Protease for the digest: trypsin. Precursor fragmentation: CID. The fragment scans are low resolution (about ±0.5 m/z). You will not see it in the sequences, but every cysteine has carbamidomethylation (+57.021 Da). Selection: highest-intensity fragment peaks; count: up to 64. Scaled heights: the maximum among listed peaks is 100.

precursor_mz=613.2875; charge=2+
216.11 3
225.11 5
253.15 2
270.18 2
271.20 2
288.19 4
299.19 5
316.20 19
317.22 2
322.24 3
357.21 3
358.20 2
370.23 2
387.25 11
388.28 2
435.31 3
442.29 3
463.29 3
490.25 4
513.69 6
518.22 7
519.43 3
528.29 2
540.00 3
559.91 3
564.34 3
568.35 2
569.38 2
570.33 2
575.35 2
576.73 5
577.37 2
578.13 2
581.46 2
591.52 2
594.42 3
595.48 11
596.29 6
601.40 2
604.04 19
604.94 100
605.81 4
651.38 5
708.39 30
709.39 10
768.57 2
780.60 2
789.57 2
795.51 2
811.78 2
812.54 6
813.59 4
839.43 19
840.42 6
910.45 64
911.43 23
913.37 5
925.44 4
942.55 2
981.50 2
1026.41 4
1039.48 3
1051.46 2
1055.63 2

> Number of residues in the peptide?
It has 10 residues.

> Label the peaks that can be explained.
a_2 at 288.19, b_2 at 316.20, y_2 at 322.24, b_3 at 387.25, b_3 isotope at 388.28, y_3 at 435.31, a_4 at 490.25, b_4 at 518.22, y_4 at 564.34, precursor-H2O 2+ at 604.04, y_5 at 651.38, y_6 at 708.39, y_6 isotope at 709.39, y_7 at 839.43, y_7 isotope at 840.42, y_8 at 910.45, y_8 isotope at 911.43, y_9 at 1039.48, b_9 at 1051.46

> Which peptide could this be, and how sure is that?
WEAMGSELFR (0.99)

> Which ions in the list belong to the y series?
y2, y3, y4, y5, y6, y7, y8 and y9.